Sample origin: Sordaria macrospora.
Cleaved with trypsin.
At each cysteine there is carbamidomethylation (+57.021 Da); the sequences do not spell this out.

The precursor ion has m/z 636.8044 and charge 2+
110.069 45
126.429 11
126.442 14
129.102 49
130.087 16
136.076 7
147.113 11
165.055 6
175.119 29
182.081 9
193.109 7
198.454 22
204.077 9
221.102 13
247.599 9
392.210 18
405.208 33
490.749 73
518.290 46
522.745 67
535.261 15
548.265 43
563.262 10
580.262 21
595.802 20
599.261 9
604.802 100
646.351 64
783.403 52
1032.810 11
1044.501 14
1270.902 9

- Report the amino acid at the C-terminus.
  Arginine, written R.

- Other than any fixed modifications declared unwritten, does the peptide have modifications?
  Yes, the following: oxidation on M5.

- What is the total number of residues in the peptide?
  11 amino acid residues.

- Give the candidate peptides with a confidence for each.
  LDGGM(+15.99)HQITER
Match confidence: secure
Competing matches: -

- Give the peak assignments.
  [(175.119, "y1"), (405.208, "y3"), (518.290, "y4"), (646.351, "y5"), (783.403, "y6"), (392.210, "y6^2"), (1044.501, "y9"), (522.745, "y9^2"), (580.262, "y10^2"), (490.749, "y9-64^2"), (548.265, "y10-64^2"), (604.802, "precursor-64^2"), (110.069, "imm. H")]